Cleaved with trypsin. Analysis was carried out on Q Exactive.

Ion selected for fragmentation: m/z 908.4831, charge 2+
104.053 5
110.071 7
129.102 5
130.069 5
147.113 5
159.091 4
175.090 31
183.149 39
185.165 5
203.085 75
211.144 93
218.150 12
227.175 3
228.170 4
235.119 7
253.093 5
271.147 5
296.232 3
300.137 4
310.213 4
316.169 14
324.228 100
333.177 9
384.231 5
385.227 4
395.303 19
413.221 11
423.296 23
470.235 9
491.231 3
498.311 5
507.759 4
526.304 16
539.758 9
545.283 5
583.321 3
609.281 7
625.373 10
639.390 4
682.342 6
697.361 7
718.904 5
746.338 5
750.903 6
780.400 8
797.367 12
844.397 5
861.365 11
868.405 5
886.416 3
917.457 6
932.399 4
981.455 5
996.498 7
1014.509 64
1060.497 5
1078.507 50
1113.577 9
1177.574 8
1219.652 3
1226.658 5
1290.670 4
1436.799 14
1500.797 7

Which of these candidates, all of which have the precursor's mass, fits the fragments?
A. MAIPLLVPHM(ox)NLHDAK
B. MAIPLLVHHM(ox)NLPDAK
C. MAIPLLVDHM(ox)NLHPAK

The answer is A, MAIPLLVPHM(ox)NLHDAK.

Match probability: 99%
Matched peaks:
immonium M: 104.053
immonium H: 110.071
y1-H2O: 129.102
y1: 147.113
a2: 175.090
b2: 203.085
y2: 218.150
internal LVP: 310.213
b3: 316.169
internal IPL: 324.228
y3: 333.177
a4: 385.227
b4: 413.221
internal PLLV: 423.296
y4: 470.235
y8++: 491.231
a5: 498.311
y9-CH4SO++: 507.759
b5: 526.304
y9++: 539.758
y5: 583.321
internal PHM(ox)NL: 609.281
b6: 639.390
y6: 697.361
y13-CH4SO++: 718.904
internal PHM(ox)NLH: 746.338
y13++: 750.903
y7-CH4SO: 780.400
y7: 844.397
y8-CH4SO: 917.457
y8: 981.455
y9-CH4SO: 1014.509
y9-H2O: 1060.497
y9: 1078.507
y10-CH4SO: 1113.577
y10: 1177.574
y11-CH4SO: 1226.658
y11: 1290.670
y13-CH4SO: 1436.799
y13: 1500.797